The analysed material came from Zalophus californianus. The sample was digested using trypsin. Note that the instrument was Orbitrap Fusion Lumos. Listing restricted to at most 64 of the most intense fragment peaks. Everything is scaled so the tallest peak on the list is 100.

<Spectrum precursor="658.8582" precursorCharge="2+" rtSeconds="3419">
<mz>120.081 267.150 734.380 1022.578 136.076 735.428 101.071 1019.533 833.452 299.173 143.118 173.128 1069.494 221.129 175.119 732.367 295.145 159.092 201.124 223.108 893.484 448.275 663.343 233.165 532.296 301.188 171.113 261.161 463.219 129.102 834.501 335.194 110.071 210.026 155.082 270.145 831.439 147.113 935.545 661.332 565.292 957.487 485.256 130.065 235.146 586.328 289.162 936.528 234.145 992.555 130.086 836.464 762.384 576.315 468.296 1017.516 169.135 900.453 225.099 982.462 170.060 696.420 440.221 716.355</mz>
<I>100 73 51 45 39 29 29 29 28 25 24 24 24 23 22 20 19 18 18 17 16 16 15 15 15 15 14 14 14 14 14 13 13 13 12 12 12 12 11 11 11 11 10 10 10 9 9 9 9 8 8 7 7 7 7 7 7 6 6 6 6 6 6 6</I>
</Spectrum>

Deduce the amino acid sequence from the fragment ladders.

Taking the precursor at m/z 658.8582 with its charge of 2+, we get a neutral mass of 1315.702 Da.

y series from the C-terminal end, starting value H2O + H+ (19.018):
y1 147.113: +128.095 = K
y2 234.145: +87.032 = S
y3 335.194: +101.049 = T
y4 448.275: +113.081 = L/I
y? 735.428: +287.153 = a mass that would fit M + R
y? 834.501: +99.073 = V
y? 935.545: +101.044 = T
y? 1022.578: +87.033 = S
Mass difference, last y ion to MH+: 294.13 = perhaps F + F

So far the sequence reads [gap 294.13]STV[gap 287.153]LTSK, with masses in place of the unread parts. Any L could be I.

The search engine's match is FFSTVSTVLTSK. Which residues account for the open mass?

FF accounts for the 294.13 gap (calc. 294.137).
STV accounts for the 287.153 gap (calc. 287.148).
Whole peptide: calculated 1315.702 Da, measured 1315.702.

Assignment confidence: very strong, 99%
Peak annotations: imm(F) 120.081, a2 267.150, y10 1022.578, y7 735.428, b2 295.145, y4 448.275, y1-H2O 129.102, y8 834.501, y3 335.194, y1 147.113, y9 935.545, y2 234.145, y1-NH3 130.086, y11-H2O++ 576.315